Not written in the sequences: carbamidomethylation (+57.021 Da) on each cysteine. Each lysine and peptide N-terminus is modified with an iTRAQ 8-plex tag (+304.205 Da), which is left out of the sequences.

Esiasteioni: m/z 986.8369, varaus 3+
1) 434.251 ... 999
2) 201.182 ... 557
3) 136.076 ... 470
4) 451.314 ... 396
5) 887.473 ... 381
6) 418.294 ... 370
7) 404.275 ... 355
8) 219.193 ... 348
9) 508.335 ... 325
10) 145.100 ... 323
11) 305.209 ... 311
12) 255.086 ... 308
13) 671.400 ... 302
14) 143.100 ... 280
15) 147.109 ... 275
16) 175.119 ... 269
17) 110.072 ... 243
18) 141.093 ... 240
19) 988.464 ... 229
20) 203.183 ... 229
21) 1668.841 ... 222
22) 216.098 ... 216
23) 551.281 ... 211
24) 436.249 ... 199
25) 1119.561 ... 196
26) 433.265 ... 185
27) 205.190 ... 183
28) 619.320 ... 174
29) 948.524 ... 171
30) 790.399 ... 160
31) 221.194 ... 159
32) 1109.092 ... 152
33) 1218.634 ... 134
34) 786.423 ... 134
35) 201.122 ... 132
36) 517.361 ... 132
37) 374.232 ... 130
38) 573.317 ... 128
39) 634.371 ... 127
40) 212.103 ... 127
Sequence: EPCVESLVSQYFQTVTDYGK
Estimated confidence: highly likely, 90%
Mods: only the fixed ones
Molecular formula: C118[13C]14H204N30[15N]2O42S
Error: -1.8 ppm
Explained intensity: 39%
Bonds covered: 9 of 19
Observed mass: 2957.489 Da
Order not shown by the fragments: P2-V4, E5-L7, S9-V15
Assigned peaks: 136.076 is imm. Y, 305.209 is tag ion, 434.251 is b1, 451.314 is y1, 508.335 is y2, 671.400 is y3, 786.423 is y4, 790.399 is b4, 887.473 is y5, 988.464 is b6-H2O, 1119.561 is b7, 1218.634 is b8

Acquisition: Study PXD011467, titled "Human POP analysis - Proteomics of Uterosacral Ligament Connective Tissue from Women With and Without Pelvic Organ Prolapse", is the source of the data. Organism(s): Homo sapiens. Tissue ground in liquid nitrogen, extracted in SDS/DTT/Tris buffer at 95 °C with sonication, tryptic digestion, iTRAQ labelling, LC-MS/MS on a Q Exactive. The sample: material: uterosacral ligament connective tissue. Peptides were generated by digestion with trypsin. Spectra were acquired on Q Exactive.